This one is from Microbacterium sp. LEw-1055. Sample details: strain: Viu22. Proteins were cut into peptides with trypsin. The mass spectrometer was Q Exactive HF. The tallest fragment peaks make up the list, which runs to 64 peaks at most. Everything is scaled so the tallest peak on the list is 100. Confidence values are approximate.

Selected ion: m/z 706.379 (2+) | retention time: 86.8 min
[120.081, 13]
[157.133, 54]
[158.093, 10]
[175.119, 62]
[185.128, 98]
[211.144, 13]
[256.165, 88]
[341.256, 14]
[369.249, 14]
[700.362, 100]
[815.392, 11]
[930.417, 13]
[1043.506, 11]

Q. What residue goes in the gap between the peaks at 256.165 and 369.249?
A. The gap is 113.084, which matches leucine or isoleucine (L/I), residue mass 113.084.

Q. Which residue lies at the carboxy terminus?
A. Arginine [R].

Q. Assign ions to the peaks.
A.
y1 +R 175.12
y6 700.36
y7 +D 815.39
y8 +D 930.42
y9 +L 1043.51
b2 +AL 185.13
b3 +A 256.17
b4 +L 369.25
y1-NH3 158.09
a2 157.13
a4 341.26

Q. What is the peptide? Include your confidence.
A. ALALLDDPAELDR
How sure: secure